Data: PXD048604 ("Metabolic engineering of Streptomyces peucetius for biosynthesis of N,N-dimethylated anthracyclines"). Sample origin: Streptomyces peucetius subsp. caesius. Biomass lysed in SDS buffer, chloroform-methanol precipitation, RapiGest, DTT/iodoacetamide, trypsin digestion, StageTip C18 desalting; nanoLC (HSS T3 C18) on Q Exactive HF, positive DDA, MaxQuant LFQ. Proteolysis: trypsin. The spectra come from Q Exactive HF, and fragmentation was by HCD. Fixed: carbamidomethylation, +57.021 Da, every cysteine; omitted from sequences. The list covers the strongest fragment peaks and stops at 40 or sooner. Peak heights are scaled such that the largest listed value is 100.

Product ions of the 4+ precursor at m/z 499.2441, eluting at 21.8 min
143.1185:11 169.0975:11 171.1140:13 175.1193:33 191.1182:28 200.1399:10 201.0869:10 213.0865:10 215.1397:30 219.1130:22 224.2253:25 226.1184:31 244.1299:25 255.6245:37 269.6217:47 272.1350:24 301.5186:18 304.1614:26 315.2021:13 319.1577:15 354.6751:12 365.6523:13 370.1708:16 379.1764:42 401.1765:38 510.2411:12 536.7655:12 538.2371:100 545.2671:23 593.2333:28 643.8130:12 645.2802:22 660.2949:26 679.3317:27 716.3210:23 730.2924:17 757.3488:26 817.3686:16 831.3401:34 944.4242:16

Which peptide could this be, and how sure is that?
RDEHVAVDKITHCEER
Estimated probability: 0.99

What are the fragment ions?
143.12 internal VA-CO, 171.11 internal VA, 175.12 y1+, 215.14 internal IT, 244.13 internal DK, 269.62 b4++, 272.14 b2+, 304.16 y2+, 319.16 b5++, 354.68 b6++, 365.65 y5++, 401.18 b3+, 510.24 a4+, 536.77 y8++, 538.24 b4+, 593.23 y4+, 643.81 y10++, 679.33 y11++, 730.29 y5+, 831.34 y6+, 944.42 y7+

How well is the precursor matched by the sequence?
+1.9 ppm, based on a calculated m/z of 499.2432.

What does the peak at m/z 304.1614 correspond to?
m/z 304.1614 is assigned as y2+, that is, the last 2 residues (ER), charge 1+.

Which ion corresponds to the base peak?
Identity of m/z 538.2371: b4+ - the first 4 residues (RDEH), charge 1+.